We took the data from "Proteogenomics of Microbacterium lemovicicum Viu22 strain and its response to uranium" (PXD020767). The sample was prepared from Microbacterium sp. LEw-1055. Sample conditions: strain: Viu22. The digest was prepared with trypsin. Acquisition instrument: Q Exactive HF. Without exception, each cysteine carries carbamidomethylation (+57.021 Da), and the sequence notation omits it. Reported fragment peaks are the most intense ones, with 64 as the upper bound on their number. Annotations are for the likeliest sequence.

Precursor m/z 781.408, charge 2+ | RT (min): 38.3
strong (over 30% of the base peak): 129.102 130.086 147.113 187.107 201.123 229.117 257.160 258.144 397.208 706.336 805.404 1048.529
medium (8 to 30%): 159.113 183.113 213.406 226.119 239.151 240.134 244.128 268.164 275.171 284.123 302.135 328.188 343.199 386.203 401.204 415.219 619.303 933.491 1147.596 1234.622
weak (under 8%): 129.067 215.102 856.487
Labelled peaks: y1 = 147.11 | y2 = 275.17 | y6 = 619.30 | y7 = 706.34 | y8 = 805.40 | y9 = 933.49 | y10 = 1048.53 | y11 = 1147.60 | y12 = 1234.62 | b2 = 229.12 | b3 = 328.19 | b4 = 415.22 | b8 = 856.49 | y1-H2O = 129.10 | y1-NH3 = 130.09 | y2-H2O = 257.16 | y2-NH3 = 258.14 | y3-H2O = 386.20 | b4-H2O = 397.21 | a2 = 201.12 | int VS-CO = 159.11 | int VS = 187.11 | int DV = 215.10 | int DK = 244.13 | int DVS-H2O = 284.12 | int DVS = 302.14 | int VDK = 343.20 | int DVSV = 401.20
Rank 1: LDVSVDKVSGSAEQK 99%
Formula: C65H112N18O26; Calculated monoisotopic mass: 1560.7995 Da; Intensity explained: 92%; Cleavages seen: 10 of 14; Order not shown by the fragments: L1-D2, G10-E13